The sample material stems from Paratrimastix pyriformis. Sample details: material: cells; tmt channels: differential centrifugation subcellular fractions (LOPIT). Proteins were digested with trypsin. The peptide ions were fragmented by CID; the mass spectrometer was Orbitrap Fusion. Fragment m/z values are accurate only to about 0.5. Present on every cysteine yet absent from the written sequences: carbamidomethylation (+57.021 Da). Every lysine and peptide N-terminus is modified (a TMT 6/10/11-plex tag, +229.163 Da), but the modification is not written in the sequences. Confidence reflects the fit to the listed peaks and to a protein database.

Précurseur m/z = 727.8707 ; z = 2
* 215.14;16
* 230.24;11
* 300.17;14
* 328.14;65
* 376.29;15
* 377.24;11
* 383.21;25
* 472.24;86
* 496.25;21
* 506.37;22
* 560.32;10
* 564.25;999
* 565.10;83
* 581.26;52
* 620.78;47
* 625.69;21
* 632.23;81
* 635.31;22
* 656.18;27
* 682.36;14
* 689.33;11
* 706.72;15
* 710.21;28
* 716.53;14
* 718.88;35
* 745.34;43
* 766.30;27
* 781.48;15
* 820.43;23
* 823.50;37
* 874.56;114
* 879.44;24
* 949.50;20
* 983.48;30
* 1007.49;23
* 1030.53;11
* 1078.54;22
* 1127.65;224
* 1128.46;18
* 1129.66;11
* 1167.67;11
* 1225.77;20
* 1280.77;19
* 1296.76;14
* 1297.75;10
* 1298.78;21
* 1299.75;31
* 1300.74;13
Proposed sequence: FEEMLQCLR (0.90)
PTMs: only the fixed ones
Chemical formula: C60[13C]4H104N15[15N]O18S2
Monoisotopic mass: 1453.7260 Da
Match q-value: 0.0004
Ion assignments:
* 215.14;16 "unassigned"
* 230.24;11 "unassigned"
* 300.17;14 "unassigned"
* 328.14;65 "unassigned"
* 376.29;15 "unassigned"
* 377.24;11 "unassigned"
* 383.21;25 "unassigned"
* 472.24;86 "unassigned"
* 496.25;21 "unassigned"
* 506.37;22 "b2+"
* 560.32;10 "unassigned"
* 564.25;999 "unassigned"
* 565.10;83 "unassigned"
* 581.26;52 "unassigned"
* 620.78;47 "unassigned"
* 625.69;21 "unassigned"
* 632.23;81 "unassigned"
* 635.31;22 "b3+"
* 656.18;27 "unassigned"
* 682.36;14 "unassigned"
* 689.33;11 "unassigned"
* 706.72;15 "unassigned"
* 710.21;28 "unassigned"
* 716.53;14 "unassigned"
* 718.88;35 "parent-H2O++"
* 745.34;43 "unassigned"
* 766.30;27 "b4+"
* 781.48;15 "unassigned"
* 820.43;23 "y6+"
* 823.50;37 "unassigned"
* 874.56;114 "unassigned"
* 879.44;24 "b5+"
* 949.50;20 "y7+"
* 983.48;30 "unassigned"
* 1007.49;23 "b6+"
* 1030.53;11 "unassigned"
* 1078.54;22 "y8+"
* 1127.65;224 "unassigned"
* 1128.46;18 "unassigned"
* 1129.66;11 "unassigned"
* 1167.67;11 "unassigned"
* 1225.77;20 "unassigned"
* 1280.77;19 "unassigned"
* 1296.76;14 "unassigned"
* 1297.75;10 "unassigned"
* 1298.78;21 "unassigned"
* 1299.75;31 "unassigned"
* 1300.74;13 "unassigned"